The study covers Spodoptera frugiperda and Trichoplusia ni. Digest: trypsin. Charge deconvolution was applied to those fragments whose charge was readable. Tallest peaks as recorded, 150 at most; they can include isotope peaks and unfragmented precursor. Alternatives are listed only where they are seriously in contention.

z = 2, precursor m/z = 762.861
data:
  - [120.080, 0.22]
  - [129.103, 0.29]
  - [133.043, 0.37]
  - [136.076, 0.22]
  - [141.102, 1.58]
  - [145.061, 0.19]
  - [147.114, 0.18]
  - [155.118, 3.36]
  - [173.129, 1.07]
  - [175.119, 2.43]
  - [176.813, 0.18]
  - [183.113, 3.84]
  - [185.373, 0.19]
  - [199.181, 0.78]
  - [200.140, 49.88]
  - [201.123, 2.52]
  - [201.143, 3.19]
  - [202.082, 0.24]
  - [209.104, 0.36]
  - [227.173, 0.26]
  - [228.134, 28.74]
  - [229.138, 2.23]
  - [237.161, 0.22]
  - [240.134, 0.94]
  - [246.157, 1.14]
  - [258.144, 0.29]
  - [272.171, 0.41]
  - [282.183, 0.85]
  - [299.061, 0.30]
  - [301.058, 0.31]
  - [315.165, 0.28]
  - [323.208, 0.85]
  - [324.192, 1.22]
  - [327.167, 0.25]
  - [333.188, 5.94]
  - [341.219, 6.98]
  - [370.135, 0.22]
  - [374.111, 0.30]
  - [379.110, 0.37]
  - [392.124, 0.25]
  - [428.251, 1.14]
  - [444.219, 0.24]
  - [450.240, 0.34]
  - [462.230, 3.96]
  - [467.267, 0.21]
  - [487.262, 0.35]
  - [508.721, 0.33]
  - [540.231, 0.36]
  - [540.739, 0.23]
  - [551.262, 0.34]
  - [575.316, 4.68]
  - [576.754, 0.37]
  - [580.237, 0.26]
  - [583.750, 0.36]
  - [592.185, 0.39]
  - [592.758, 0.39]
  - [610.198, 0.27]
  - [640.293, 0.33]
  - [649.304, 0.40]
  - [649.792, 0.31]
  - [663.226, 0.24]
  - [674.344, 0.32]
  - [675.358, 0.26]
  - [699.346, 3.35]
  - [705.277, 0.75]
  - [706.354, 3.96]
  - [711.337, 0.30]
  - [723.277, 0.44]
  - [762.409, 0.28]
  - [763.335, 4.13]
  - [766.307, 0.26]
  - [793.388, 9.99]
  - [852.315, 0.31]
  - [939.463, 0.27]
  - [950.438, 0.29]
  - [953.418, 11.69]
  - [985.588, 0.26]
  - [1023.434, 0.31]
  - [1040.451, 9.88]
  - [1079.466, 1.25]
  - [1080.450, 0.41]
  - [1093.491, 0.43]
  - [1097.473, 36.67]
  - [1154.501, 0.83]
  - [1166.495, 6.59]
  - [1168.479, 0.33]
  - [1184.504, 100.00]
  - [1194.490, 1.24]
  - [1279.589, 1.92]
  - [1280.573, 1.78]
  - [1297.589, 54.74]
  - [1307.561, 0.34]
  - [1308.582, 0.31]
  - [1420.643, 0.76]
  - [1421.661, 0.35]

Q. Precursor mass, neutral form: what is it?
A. 1523.707 Da [(m/z − 1.00728) × 2].

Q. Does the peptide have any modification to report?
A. Yes, the following: carbamidomethylation on C7.

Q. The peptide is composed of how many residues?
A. Residues: 14.

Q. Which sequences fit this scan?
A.
1. NIISGSC(+57.02)SMLESAR (confidence 99%)

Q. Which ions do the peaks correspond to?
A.
mz,ion
1184.504,y11
1297.589,y12
200.140,a2
1097.473,y10
228.134,b2
953.418,y8
793.388,y7
1040.451,y9
341.219,b3
1166.495,y11-H2O
333.188,y3
575.316,y5
706.354,y6
462.230,y4
183.113,internal IS-H2O
201.143,a2+i
201.123,internal IS
175.119,y1
229.138,b2+i
1280.573,y12-NH3
1079.466,y10-H2O
324.192,b3-NH3
428.251,b4
246.157,y2
173.129,internal IS-CO
240.134,internal ISG-H2O
323.208,b3-H2O
1080.450,y10-NH3
649.304,y12²⁺
592.758,y11²⁺
133.043,imm C(cam)
379.110,internal C(+57.02)SM
540.231,y10-H2O²⁺
583.750,y11-H2O²⁺
640.293,y12-H2O²⁺
1023.434,y9-NH3
258.144,internal ISG
392.124,internal SGSC(+57.02)
444.219,y4-H2O
467.267,b5-H2O
145.061,internal SG